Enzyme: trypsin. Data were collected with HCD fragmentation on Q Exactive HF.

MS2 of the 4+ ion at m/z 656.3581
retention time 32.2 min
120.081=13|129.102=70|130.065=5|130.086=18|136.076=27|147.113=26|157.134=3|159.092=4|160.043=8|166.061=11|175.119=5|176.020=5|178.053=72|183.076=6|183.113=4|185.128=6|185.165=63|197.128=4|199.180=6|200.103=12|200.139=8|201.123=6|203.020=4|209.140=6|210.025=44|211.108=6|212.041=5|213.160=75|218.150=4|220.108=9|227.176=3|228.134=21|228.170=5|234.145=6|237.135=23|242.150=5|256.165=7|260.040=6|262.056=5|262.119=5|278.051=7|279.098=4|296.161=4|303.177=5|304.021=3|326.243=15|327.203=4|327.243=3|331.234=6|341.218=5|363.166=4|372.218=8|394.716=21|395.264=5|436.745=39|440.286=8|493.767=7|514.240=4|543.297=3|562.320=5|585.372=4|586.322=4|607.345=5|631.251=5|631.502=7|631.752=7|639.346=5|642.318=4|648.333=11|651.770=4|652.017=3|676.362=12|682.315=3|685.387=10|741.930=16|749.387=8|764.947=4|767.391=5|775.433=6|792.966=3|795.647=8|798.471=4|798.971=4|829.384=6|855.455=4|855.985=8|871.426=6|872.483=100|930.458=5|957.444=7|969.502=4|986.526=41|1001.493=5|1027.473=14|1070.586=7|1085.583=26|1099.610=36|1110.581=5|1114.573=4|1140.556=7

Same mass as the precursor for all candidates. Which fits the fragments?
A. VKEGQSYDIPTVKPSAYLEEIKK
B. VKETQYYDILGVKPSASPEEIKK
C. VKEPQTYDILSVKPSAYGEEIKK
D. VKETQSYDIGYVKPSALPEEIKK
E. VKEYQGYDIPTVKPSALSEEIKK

B
Compare the matched b and y ions: 2 for A, 15 for B, 3 for C, 4 for D and 3 for E.

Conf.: very strong, 99%
Fragment assignments: y1-H2O 129.102 | y1-NH3 130.086 | imm Y 136.076 | y1 147.113 | b2 228.170 | y6 2+ 372.218 | b8 2+ 514.240 | y10 2+ 543.297 | b5 586.322 | y11 2+ 607.345 | y13 2+ 685.387 | y14 2+ 741.930 | b6 749.387 | y15 2+ 798.471 | y15 2+ isotope 798.971 | y16 2+ 855.985 | b8 1027.473 | y10 1085.583 | b9 1140.556
Probable second peptide in the scan: VILNPVNTNLSK [z=2] - b2 213.160 | y2 234.145 | b3 326.243 | b4 440.286 | y5 562.320 | y6 676.362 | y7 775.433 | y8 872.483 | y9 986.526 | y10 1099.610